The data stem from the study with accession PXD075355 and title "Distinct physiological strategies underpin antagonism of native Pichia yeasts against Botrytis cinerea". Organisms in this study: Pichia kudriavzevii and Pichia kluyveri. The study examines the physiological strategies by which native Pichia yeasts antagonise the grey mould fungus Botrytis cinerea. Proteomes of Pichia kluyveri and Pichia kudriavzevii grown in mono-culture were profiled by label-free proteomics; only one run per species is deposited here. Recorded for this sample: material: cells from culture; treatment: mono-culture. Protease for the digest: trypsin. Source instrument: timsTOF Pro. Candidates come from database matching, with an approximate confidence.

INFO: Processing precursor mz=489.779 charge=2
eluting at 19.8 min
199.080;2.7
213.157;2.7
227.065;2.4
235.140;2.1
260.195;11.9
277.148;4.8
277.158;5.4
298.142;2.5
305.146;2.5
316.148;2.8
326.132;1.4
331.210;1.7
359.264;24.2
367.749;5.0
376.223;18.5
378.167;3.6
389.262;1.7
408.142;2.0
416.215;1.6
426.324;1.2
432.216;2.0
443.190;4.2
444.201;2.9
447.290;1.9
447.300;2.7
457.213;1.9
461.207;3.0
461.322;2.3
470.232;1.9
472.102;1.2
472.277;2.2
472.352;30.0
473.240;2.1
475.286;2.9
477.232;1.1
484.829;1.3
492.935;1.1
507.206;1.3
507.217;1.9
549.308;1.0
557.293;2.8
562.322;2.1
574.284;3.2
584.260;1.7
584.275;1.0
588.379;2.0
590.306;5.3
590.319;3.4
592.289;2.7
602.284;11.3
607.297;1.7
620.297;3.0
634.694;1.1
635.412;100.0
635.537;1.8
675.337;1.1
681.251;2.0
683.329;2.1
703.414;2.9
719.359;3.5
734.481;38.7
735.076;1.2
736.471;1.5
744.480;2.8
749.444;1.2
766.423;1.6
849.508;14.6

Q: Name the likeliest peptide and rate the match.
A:
- EDVYLVIK (confidence 0.99)

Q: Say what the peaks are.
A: 227.065 b(2)-H2O; 260.195 y(2); 316.148 a(3); 326.132 b(3)-H2O; 359.264 y(3); 367.749 y(6)²⁺; 376.223 int. VYL; 378.167 int. DVY; 472.352 y(4); 507.206 b(4); 602.284 b(5)-H2O; 620.297 b(5); 635.412 y(5); 719.359 b(6); 734.481 y(6); 849.508 y(7)

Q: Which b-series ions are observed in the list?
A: b4, b5 and b6.

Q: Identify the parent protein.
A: DUF7907 domain-containing protein (DAPK24_023730, A0AAV5R2M8, Pichia kluyveri), residues 20 to 27.